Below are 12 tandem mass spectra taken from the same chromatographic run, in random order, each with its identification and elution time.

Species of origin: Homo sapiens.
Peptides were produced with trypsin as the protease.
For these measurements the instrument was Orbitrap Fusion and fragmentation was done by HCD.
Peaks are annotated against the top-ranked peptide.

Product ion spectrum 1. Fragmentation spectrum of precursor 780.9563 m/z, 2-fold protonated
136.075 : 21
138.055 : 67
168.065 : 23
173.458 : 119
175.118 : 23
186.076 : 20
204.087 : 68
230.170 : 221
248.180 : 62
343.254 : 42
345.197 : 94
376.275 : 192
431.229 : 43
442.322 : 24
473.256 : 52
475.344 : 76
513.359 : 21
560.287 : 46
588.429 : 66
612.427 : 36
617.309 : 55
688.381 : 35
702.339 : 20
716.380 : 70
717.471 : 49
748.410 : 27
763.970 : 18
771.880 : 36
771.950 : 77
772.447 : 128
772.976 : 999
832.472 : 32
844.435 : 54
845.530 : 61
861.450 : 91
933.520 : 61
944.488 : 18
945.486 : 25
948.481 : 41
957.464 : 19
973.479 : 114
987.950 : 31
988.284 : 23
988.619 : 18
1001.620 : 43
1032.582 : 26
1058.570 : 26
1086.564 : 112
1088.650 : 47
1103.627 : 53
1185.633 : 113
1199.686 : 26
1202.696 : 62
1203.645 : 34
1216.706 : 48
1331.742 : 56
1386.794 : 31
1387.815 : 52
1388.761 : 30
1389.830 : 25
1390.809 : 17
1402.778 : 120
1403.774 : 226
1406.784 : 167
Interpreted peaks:
376.275  y1 +K[TMT6plex]
475.344  y2 +V
588.429  y3 +L
717.471  y4 +E
845.530  y5 +Q
1001.620  y7 +GV
1088.650  y8 +S
1216.706  y9 +Q
345.197  b1 +[TMT6plex]-D
473.256  b2 +Q
560.287  b3 +S
617.309  b4 +G
716.380  b5 +V
844.435  b6 +Q
973.479  b7 +E
1086.564  b8 +L
1185.633  b9 +V
1199.686  y9-NH3
688.381  a5
945.486  a7
1058.570  a8
771.950  prec-H2O 2+
772.447  prec-NH3 2+
230.170  tag ion
Proposed sequence: [TMT6plex]-DQSGVQELVK[TMT6plex], confident, 99%
RT: 21.4 min

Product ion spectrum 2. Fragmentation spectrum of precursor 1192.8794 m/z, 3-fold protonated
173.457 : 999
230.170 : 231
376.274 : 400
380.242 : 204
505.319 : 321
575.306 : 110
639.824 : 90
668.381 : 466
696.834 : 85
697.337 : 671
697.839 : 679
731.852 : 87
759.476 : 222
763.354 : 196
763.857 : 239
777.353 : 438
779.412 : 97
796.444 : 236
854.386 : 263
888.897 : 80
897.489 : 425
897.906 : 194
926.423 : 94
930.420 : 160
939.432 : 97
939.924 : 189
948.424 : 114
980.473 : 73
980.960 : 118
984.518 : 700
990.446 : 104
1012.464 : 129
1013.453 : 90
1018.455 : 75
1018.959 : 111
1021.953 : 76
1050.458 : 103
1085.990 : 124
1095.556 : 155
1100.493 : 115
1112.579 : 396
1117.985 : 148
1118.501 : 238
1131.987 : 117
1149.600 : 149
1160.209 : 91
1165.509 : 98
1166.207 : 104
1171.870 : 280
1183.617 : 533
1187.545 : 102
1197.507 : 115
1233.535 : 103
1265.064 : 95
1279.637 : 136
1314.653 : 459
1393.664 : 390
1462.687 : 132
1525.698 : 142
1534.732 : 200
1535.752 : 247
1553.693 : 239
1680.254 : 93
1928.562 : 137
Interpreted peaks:
376.274  y1 +K[TMT6plex]
505.319  y2 +E
668.381  y3 +Y
796.444  y4 +Q
897.489  y5 +T
984.518  y6 +S
1112.579  y7 +Q
1183.617  y8 +A
1314.653  y9 +M
1534.732  y11 +GY
1012.464  y16 2+
759.476  b3 +[TMT6plex]-GK[TMT6plex]D
380.242  b3 2+
1149.600  b6 +TC[Carbamidomethyl]E
575.306  b6 2+
639.824  b7 2+ +E
1393.664  b8 +D
697.337  b8 2+
1553.693  b9 +C[Carbamidomethyl]
777.353  b9 2+
854.386  b11 2+ +PG
897.906  b12 2+ +S
948.424  b13 2+ +T
1021.953  b14 2+ +M[Oxidation]
1050.458  b15 2+ +G
1131.987  b16 2+ +Y
1197.507  b17 2+ +M
779.412  y4-NH3
1095.556  y7-NH3
926.423  y14-H2O 2+
980.473  y16-CH4SO 2+
888.897  b12-H2O 2+
939.432  b13-H2O 2+
939.924  b13-NH3 2+
1525.698  a9
230.170  tag ion
697.839  b8 2+ M+1
Proposed sequence: [TMT6plex]-GK[TMT6plex]DTC[Carbamidomethyl]EEDC[Carbamidomethyl]PGSTM[Oxidation]GYMAQSTQYEK[TMT6plex], confident, 99%
RT: 19.1 min

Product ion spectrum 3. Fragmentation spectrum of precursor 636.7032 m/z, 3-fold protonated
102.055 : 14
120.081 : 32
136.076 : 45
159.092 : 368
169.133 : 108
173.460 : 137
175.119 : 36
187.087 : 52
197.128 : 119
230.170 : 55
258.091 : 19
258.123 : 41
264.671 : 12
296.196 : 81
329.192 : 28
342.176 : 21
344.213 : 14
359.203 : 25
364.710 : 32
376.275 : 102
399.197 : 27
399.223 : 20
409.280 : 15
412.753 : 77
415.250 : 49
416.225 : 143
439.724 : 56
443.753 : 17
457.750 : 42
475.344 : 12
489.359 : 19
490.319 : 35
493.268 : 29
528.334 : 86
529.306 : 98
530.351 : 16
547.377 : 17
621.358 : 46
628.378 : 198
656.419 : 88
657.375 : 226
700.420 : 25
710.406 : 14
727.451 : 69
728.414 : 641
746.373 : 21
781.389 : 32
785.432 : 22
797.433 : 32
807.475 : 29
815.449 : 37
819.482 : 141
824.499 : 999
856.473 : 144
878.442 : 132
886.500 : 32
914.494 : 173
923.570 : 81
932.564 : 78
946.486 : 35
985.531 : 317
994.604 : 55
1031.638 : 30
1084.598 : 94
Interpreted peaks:
175.119  y1 +R
359.203  y3 +PS
416.225  y4 +G
529.306  y5 +L
628.378  y6 +V
727.451  y7 +V
824.499  y8 +P
412.753  y8 2+
923.570  y9 +V
994.604  y10 +A
344.213  b1 +[TMT6plex]-N
415.250  b2 +A
528.334  b3 +L
657.375  b4 +E
728.414  b5 +A
914.494  b6 +W
985.531  b7 +A
1084.598  b8 +V
342.176  y3-NH3
399.197  y4-NH3
807.475  y8-NH3
710.406  b5-H2O
700.420  a5
886.500  a6
169.133  int(VP-CO)
197.128  int(VP)
258.123  int(AW)
296.196  int(VPV)
409.280  int(PVVL)
102.055  imm(E)
159.092  imm(W)
230.170  tag ion
Proposed sequence: [TMT6plex]-NALEAWAVPVVLGPSR, confident, 99%
RT: 33.7 min

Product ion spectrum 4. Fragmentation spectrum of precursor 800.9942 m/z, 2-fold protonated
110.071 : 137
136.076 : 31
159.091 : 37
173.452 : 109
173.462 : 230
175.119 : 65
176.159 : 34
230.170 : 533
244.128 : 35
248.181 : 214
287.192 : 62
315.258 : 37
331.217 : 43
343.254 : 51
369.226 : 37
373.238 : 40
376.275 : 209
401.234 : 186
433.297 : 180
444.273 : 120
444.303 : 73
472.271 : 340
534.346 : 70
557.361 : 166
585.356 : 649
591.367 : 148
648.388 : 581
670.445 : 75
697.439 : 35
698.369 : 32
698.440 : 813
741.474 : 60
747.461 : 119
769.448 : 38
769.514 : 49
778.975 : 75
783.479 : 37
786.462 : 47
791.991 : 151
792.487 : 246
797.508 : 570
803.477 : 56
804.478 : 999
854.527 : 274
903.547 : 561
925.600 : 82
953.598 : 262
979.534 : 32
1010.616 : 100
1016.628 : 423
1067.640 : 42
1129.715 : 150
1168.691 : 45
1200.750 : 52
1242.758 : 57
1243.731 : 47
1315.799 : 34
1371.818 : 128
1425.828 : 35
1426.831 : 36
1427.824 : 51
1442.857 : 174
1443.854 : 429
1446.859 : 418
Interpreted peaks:
376.275  y1 +K[TMT6plex]
433.297  y2 +G
534.346  y3 +T
591.367  y4 +G
648.388  y5 +G
747.461  y6 +V
804.478  y7 +G
903.547  y8 +V
1016.628  y9 +L
1129.715  y10 +L
1200.750  y11 +A
287.192  b1 +[TMT6plex]-G
401.234  b2 +N
472.271  b3 +A
585.356  b4 +L
698.440  b5 +L
797.508  b6 +V
854.527  b7 +G
953.598  b8 +V
1010.616  b9 +G
1067.640  b10 +G
1168.691  b11 +T
786.462  y7-H2O
373.238  a2
444.273  a3
557.361  a4
670.445  a5
769.514  a6
925.600  a8
791.991  prec-H2O 2+
792.487  prec-NH3 2+
230.170  tag ion
Proposed sequence: [TMT6plex]-GNALLVGVGGTGK[TMT6plex], confident, 99%
RT: 24.3 min

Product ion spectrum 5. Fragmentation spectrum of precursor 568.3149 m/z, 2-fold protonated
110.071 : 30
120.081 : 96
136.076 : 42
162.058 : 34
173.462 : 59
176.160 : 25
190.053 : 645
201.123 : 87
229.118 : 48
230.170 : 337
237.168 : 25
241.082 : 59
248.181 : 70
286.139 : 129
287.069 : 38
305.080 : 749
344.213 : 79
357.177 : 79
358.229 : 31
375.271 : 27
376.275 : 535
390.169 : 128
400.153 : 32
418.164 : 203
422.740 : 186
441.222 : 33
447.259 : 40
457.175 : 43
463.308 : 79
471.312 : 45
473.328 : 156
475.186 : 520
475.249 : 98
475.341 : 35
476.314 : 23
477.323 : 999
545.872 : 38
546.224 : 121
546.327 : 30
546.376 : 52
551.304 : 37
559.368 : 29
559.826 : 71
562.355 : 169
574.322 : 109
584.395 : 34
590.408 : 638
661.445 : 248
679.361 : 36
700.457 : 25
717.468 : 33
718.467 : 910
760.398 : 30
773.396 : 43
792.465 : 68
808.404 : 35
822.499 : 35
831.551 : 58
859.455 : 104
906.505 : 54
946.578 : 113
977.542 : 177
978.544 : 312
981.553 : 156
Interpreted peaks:
376.275  y1 +K[TMT6plex]
477.323  y2 +T
590.408  y3 +I
661.445  y4 +A
718.467  y5 +G
831.551  y6 +L
946.578  y7 +D
190.053  b1 +[Acetyl]-M[Oxidation]
305.080  b2 +D
418.164  b3 +L
475.186  b4 +G
546.224  b5 +A
700.457  y5-H2O
241.082  b2-CH4SO
287.069  b2-H2O
400.153  b3-H2O
457.175  b4-H2O
162.058  a1
390.169  a3
201.123  int(DL-CO)
229.118  int(DL)
286.139  int(DLG)
357.177  int(DLGA)
230.170  tag ion
Proposed sequence: [Acetyl]-M[Oxidation]DLGAITK[TMT6plex], confident, 99%
RT: 23.7 min

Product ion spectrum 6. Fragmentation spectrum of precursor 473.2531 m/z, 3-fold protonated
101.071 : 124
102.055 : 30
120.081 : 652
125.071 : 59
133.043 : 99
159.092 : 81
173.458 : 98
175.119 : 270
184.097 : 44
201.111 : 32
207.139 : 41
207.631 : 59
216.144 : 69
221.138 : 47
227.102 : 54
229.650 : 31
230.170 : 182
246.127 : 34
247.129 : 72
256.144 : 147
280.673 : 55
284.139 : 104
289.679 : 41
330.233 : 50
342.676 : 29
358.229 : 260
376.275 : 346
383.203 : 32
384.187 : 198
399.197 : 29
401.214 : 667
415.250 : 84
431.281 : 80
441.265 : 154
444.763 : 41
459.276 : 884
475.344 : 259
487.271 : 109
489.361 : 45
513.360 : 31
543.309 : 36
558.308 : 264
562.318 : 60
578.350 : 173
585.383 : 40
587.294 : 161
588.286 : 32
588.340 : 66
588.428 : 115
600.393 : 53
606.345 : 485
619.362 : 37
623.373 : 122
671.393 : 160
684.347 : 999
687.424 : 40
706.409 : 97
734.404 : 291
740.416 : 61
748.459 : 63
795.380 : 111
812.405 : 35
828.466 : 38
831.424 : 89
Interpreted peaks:
175.119  y1 +R
401.214  y3 +PE
201.111  y3 2+
587.294  y4 +W
684.347  y5 +P
342.676  y5 2+
812.405  y6 +Q
358.229  b1 +[TMT6plex]-Q
459.276  b2 +T
606.345  b3 +F
734.404  b4 +Q
383.203  y3-H2O
384.187  y3-NH3
795.380  y6-NH3
441.265  b2-H2O
588.340  b3-H2O
330.233  a1
431.281  a2
578.350  a3
706.409  a4
227.102  int(PE)
256.144  int(PW-CO)
284.139  int(PW)
101.071  imm(Q)
102.055  imm(E)
120.081  imm(F)
159.092  imm(W)
230.170  tag ion
Proposed sequence: [TMT6plex]-QTFQPWPER, confident, 99%
RT: 23.4 min

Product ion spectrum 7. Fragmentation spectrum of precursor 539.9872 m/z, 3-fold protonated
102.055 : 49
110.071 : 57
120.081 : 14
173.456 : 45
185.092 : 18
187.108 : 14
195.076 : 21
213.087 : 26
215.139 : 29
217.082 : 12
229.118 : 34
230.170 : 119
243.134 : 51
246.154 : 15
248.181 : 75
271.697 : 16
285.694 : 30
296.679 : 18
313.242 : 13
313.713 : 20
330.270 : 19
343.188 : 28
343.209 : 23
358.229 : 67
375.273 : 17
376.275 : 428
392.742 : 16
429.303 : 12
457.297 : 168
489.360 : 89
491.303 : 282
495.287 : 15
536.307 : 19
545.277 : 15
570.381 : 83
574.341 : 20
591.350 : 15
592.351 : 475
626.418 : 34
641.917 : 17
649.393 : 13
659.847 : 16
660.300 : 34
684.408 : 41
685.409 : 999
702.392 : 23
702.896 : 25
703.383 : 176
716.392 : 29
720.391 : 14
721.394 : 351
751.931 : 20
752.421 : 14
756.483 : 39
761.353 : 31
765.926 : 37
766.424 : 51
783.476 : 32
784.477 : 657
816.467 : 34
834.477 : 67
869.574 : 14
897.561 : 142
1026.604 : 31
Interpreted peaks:
376.275  y1 +K[TMT6plex]
491.303  y2 +D
246.154  y2 2+
592.351  y3 +T
296.679  y3 2+
721.394  y4 +E
834.477  y5 +L
358.229  b1 +[TMT6plex]-Q
457.297  b2 +V
570.381  b3 +I
685.409  b4 +D
784.477  b5 +V
897.561  b6 +L
1026.604  b7 +E
574.341  y3-H2O
703.383  y4-H2O
816.467  y5-H2O
429.303  a2
756.483  a5
215.139  int(LE-CO)
217.082  int(TD)
229.118  int(ID)
243.134  int(LE)
102.055  imm(E)
230.170  tag ion
Proposed sequence: [TMT6plex]-QVIDVLETDK[TMT6plex], confident, 99%
RT: 27.8 min

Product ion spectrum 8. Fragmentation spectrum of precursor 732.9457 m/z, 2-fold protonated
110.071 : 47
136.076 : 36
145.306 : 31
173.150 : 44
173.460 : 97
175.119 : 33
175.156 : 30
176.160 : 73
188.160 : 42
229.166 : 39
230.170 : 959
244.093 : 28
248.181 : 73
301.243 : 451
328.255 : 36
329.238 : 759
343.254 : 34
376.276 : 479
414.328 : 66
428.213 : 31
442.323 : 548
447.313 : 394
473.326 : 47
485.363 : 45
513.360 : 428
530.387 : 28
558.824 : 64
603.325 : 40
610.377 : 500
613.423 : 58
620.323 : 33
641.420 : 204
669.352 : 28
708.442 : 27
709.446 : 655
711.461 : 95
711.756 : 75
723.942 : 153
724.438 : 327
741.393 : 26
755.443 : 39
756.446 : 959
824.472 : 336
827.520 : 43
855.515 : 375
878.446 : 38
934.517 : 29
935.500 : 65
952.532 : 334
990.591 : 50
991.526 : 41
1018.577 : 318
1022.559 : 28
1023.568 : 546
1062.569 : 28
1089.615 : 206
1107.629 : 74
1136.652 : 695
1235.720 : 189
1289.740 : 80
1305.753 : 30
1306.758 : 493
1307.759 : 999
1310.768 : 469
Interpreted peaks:
376.276  y1 +K[TMT6plex]
447.313  y2 +A
610.377  y3 +Y
709.446  y4 +V
824.472  y5 +D
952.532  y6 +Q
1023.568  y7 +A
1136.652  y8 +L
329.238  b1 +[TMT6plex]-V
442.323  b2 +L
513.360  b3 +A
641.420  b4 +Q
756.446  b5 +D
855.515  b6 +V
1018.577  b7 +Y
1089.615  b8 +A
934.517  y6-H2O
935.500  y6-NH3
301.243  a1
414.328  a2
485.363  a3
613.423  a4
827.520  a6
723.942  prec-H2O 2+
724.438  prec-NH3 2+
244.093  int(QD)
428.213  int(LAQD)
136.076  imm(Y)
230.170  tag ion
Proposed sequence: [TMT6plex]-VLAQDVYAK[TMT6plex], confident, 99%
RT: 23.4 min

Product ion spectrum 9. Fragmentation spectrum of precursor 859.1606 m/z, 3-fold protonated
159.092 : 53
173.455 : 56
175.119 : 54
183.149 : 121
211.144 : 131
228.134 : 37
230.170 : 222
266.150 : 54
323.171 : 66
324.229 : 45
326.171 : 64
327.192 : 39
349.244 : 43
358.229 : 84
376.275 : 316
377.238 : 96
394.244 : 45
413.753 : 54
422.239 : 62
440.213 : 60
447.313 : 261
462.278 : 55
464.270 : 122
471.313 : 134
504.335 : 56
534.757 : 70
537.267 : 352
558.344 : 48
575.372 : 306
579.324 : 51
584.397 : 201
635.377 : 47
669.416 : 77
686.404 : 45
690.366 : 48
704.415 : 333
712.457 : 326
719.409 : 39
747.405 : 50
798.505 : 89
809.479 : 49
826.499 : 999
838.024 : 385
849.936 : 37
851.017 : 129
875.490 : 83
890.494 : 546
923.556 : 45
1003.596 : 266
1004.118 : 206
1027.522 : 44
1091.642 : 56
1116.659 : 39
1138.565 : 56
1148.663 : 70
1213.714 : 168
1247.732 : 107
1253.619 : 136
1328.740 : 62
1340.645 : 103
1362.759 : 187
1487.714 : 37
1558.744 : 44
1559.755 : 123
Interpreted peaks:
376.275  y1 +K[TMT6plex]
447.313  y2 +A
575.372  y3 +Q
704.415  y4 +E
890.494  y5 +W
1116.659  y7 +II
1213.714  y8 +P
1328.740  y9 +D
875.490  y14 2+
358.229  b1 +[TMT6plex]-Q
471.313  b2 +L
584.397  b3 +L
712.457  b4 +Q
826.499  b5 +N
923.556  b6 +P
1091.642  b8 +PA
1148.663  b9 +G
1247.732  b10 +V
1362.759  b11 +D
558.344  y3-NH3
686.404  y4-H2O
809.479  b5-NH3
798.505  a5
183.149  int(PI-CO)
211.144  int(PI)
228.134  int(AGV)
266.150  int(PPA)
323.171  int(PPAG)
324.229  int(PII)
326.171  int(DPI)
422.239  int(PPAGV)
440.213  int(PAGVD)
537.267  int(PPAGVD)
159.092  imm(W)
230.170  tag ion
Proposed sequence: [TMT6plex]-QLLQNPPAGVDPIIWEQAK[TMT6plex], confident, 99%
RT: 32.3 min

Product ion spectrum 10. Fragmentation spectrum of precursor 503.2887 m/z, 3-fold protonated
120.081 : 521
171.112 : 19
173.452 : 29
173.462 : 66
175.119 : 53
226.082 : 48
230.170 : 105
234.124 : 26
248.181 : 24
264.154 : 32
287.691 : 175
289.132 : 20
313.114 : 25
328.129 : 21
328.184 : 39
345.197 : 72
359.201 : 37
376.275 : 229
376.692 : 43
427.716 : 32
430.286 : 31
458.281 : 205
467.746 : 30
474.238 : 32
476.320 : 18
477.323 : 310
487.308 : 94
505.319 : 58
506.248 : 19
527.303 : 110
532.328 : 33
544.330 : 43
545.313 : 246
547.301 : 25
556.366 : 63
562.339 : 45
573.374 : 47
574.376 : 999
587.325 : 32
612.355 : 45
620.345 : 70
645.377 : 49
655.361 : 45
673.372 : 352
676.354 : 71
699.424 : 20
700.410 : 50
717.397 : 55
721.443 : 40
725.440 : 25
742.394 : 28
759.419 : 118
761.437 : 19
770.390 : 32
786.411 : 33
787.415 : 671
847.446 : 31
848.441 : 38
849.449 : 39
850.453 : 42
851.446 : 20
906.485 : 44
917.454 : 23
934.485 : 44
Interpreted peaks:
376.275  y1 +K[TMT6plex]
477.323  y2 +T
574.376  y3 +P
287.691  y3 2+
721.443  y4 +F
345.197  b1 +[TMT6plex]-D
458.281  b2 +L
545.313  b3 +S
673.372  b4 +Q
787.415  b5 +N
934.485  b6 +F
556.366  y3-H2O
527.303  b3-H2O
655.361  b4-H2O
770.390  b5-NH3
917.454  b6-NH3
430.286  a2
645.377  a4
759.419  a5
906.485  a6
120.081  imm(F)
230.170  tag ion
Proposed sequence: [TMT6plex]-DLSQNFPTK[TMT6plex], confident, 99%
RT: 22.2 min

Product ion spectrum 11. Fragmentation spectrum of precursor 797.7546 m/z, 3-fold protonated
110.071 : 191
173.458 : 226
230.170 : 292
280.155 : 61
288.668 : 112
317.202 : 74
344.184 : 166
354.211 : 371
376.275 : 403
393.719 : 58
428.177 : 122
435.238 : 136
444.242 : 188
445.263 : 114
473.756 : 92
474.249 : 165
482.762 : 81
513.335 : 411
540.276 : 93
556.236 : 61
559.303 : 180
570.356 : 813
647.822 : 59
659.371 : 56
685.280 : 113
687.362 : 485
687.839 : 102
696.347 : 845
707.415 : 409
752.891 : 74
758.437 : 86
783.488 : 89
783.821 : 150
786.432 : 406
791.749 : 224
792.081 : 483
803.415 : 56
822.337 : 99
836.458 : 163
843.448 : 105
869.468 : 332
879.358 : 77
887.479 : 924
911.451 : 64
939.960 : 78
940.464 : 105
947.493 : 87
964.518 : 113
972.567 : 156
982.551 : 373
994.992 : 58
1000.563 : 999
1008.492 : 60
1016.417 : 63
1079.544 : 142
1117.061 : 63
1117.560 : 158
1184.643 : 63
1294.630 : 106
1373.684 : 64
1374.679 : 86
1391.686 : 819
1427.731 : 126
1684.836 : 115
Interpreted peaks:
376.275  y1 +K[TMT6plex]
513.335  y2 +H
570.356  y3 +G
707.415  y4 +H
354.211  y4 2+
836.458  y5 +E
964.518  y6 +Q
482.762  y6 2+
1079.544  y7 +D
540.276  y7 2+
1294.630  y9 +SQ
647.822  y9 2+
1391.686  y10 +P
696.347  y10 2+
752.891  y11 2+ +I
803.415  y12 2+ +T
317.202  b1 +[TMT6plex]-S
445.263  b2 +Q
559.303  b3 +N
687.362  b4 +Q
786.432  b5 +V
887.479  b6 +T
1000.563  b7 +I
1184.643  b9 +PS
1427.731  b11 +QD
1684.836  b13 +QE
911.451  b14 2+ +H
939.960  b15 2+ +G
1008.492  b16 2+ +H
947.493  y6-NH3
473.756  y6-H2O 2+
474.249  y6-NH3 2+
1373.684  y10-H2O
687.839  y10-NH3 2+
869.468  b6-H2O
982.551  b7-H2O
659.371  a4
758.437  a5
972.567  a7
791.749  prec-H2O 3+
792.081  prec-NH3 3+
428.177  int(PSQD)
556.236  int(PSQDQ)
685.280  int(PSQDQE)
110.071  imm(H)
230.170  tag ion
940.464  b15 2+ M+1
1374.679  y10-H2O M+1
Proposed sequence: [TMT6plex]-SQNQVTIPSQDQEHGHK[TMT6plex], confident, 99%
RT: 13.2 min

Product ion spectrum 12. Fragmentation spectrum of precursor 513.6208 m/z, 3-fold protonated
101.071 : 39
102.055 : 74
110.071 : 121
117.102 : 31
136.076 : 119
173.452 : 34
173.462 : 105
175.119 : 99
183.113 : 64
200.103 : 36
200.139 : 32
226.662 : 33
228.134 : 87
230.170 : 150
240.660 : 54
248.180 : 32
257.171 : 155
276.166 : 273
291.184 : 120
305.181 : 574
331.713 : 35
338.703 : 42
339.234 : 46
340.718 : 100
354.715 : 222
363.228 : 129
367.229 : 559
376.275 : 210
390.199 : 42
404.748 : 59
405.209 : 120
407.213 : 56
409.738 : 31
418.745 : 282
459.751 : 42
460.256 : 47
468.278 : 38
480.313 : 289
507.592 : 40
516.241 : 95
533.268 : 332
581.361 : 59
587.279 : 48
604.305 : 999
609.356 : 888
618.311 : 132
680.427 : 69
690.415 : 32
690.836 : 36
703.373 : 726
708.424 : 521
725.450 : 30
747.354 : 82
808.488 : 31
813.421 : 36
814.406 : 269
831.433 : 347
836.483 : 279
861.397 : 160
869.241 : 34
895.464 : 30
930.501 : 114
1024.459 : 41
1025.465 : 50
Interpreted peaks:
175.119  y1 +R
276.166  y2 +T
405.209  y3 +E
533.268  y4 +Q
604.305  y5 +A
703.373  y6 +V
831.433  y7 +Q
930.501  y8 +V
367.229  b1 +[TMT6plex]-H
480.313  b2 +I
240.660  b2 2+
609.356  b3 +E
305.181  b3 2+
708.424  b4 +V
354.715  b4 2+
836.483  b5 +Q
418.745  b5 2+
468.278  b6 2+ +V
516.241  y4-NH3
587.279  y5-NH3
813.421  y7-H2O
814.406  y7-NH3
407.213  y7-H2O 2+
690.415  b4-H2O
409.738  b5-H2O 2+
339.234  a1
581.361  a3
680.427  a4
808.488  a5
200.103  int(AQ)
200.139  int(VQ-CO)
228.134  int(VQ)
101.071  imm(Q)
102.055  imm(E)
110.071  imm(H)
230.170  tag ion
Proposed sequence: [TMT6plex]-HIEVQVAQETR, confident, 99%
Likely co-fragmented peptide: [TMT6plex]-C[Carbamidomethyl]LDENYHK[TMT6plex]/3 at m/z 512.93, with y1 376.275, b3 618.311, b4 747.354, b5 861.397, b6 1024.459
RT: 15.9 min